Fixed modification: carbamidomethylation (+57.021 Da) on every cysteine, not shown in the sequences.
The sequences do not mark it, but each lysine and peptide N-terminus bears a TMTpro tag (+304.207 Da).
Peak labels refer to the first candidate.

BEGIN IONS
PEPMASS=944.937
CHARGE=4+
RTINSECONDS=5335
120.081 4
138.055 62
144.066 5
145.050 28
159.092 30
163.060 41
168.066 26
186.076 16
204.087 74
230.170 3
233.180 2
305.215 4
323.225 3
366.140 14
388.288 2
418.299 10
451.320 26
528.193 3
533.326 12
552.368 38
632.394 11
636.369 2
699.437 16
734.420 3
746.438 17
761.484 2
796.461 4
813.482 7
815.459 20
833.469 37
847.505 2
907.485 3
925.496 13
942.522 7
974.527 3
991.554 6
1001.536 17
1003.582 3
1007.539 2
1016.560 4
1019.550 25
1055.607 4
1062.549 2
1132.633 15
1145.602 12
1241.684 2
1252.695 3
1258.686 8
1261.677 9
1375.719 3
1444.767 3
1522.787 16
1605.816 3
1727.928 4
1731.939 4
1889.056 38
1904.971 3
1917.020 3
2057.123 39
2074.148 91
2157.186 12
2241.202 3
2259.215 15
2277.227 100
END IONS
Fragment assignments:
mz,ion
451.320,y1
552.368,y2
699.437,y3
813.482,y4
942.522,y5
1055.607,y6
1241.684,y7
418.299,b1
533.326,b2
632.394,b3
746.438,b4
833.469,b5
1019.550,b6
1132.633,b7
1261.677,b8
1375.719,b9
1522.787,b10
796.461,y4-NH3
925.496,y5-NH3
815.459,b5-H2O
1001.536,b6-H2O
1605.816,b11-H2O
991.554,a6
138.055,HexNAc fragment
144.066,HexNAc fragment
168.066,HexNAc-2H2O
186.076,HexNAc-H2O
204.087,HexNAc
366.140,HexHexNAc
528.193,Hex2HexNAc
2074.148,Y0
2277.227,Y1
120.081,F immonium
159.092,W immonium
305.215,tag ion
Sequences that fit:
1. IDVNSWIEN[Glycan:HexNAc2Hex8]FTK (confidence 0.90)
Modifications: an N-glycan of composition HexNAc2Hex8 on N9
Molecular formula: C147[13C]14H256N20[15N]4O77
Monoisotopic mass: 3775.7205 Da
Intensity explained: 75%
Cleavages seen: 11 of 11
Source protein: Voltage-dependent calcium channel subunit alpha-2/delta-1 (Cacna2d1, P54290)
Protein positions: 804-815
Protein's organism: Rattus norvegicus
Observed mass: 3775.719 Da
Order not shown by the fragments: none

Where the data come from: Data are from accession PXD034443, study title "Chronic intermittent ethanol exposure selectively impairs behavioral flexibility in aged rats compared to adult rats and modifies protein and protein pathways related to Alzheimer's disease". Organism: Rattus norvegicus. Proteolysis: trypsin. MS/MS acquired on Q Exactive HF.